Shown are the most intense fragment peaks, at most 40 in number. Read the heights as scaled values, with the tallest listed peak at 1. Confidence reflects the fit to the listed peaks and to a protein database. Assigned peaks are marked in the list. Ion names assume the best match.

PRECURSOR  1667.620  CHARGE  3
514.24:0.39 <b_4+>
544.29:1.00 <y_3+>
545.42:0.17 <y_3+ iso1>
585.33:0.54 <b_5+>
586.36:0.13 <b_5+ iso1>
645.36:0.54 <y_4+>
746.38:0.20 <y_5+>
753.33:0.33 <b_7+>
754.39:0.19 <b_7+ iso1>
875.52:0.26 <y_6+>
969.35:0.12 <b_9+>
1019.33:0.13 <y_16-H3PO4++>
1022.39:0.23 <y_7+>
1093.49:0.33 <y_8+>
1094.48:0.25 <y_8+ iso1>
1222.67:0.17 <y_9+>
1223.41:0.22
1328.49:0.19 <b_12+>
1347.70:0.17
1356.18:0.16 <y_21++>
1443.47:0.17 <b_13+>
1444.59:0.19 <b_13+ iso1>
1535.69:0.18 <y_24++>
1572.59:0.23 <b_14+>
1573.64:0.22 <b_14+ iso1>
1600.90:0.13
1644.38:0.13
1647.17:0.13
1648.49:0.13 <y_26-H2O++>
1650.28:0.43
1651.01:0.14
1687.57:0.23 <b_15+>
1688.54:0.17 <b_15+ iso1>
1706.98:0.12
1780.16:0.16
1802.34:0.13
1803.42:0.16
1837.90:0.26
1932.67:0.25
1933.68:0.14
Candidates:
1. [TMT6plex]-AAAAAPASEDEDDEDDEDDEDDDDDEEDDS[Phospho]EEEAM[Oxidation]ETTPAK[TMT6plex], high, 95%
2. [TMT6plex]-AAAAAPAS[Phospho]EDEDDEDDEDDEDDDDDEEDDSEEEAM[Oxidation]ETTPAK[TMT6plex], very low, 5%
Modified residues: a TMT 6/10/11-plex tag on the N-terminus, phosphorylation on S30, oxidation on M35 and a TMT 6/10/11-plex tag on K41
Molecular formula: C186[13C]8H289N44[15N]2O104PS
Calculated monoisotopic mass: 4999.8407 Da
Bonds covered: 17 of 40
Organism: Homo sapiens
Neutral mass: 4999.838 Da

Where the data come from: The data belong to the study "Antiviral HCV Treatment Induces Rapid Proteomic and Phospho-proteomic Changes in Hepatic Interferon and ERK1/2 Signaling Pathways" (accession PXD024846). The specimen is from Homo sapiens. Recorded for this sample: material: liver biopsy; clinical group: chronic hepatitis C virus infection; treatment: before and after direct-acting antiviral therapy mixed in TMT plex. Spectra from Orbitrap Fusion. Expect fragment mass errors of up to 0.5 m/z.